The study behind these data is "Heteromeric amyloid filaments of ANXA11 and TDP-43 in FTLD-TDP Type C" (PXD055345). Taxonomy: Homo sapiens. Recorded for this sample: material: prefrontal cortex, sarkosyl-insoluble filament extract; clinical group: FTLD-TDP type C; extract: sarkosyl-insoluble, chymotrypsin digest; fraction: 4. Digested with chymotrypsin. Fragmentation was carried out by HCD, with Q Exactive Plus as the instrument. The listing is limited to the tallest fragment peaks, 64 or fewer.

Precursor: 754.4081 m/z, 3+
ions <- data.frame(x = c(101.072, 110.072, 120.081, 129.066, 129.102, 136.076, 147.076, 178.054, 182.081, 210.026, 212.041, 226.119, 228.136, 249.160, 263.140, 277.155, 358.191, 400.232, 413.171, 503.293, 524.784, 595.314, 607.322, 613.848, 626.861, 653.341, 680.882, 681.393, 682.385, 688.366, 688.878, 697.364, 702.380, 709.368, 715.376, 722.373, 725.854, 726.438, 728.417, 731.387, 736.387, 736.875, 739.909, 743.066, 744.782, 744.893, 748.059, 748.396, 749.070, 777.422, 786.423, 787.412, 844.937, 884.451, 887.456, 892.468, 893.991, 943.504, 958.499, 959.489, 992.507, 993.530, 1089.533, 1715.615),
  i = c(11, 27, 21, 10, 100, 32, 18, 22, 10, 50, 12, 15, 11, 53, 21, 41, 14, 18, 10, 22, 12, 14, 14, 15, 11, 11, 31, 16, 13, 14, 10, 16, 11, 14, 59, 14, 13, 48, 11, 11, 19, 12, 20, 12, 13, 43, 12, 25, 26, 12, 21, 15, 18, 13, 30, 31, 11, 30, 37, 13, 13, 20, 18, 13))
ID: YIVKQGKINQMATAPDSQRL, 90%
PTMs: none; Molecular formula: C98H165N29O30S; Monoisotopic mass: 2260.1998 Da; Matched intensity: 30%; Cleavages seen: 8 of 19; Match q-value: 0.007; Neutral mass: 2260.202 Da; Order not shown by the fragments: Y1-I2, K4-Q10, P15-D16, S17-L20
Ion assignments:
101.072  imm Q
136.076  imm Y
249.160  a2
277.155  b2
358.191  y6(2+)
503.293  y4
697.364  y6-H2O
715.376  y6
748.396  precursor-H2O(3+)
786.423  y7
887.456  y8
943.504  y17(2+)
958.499  y9
1089.533  y10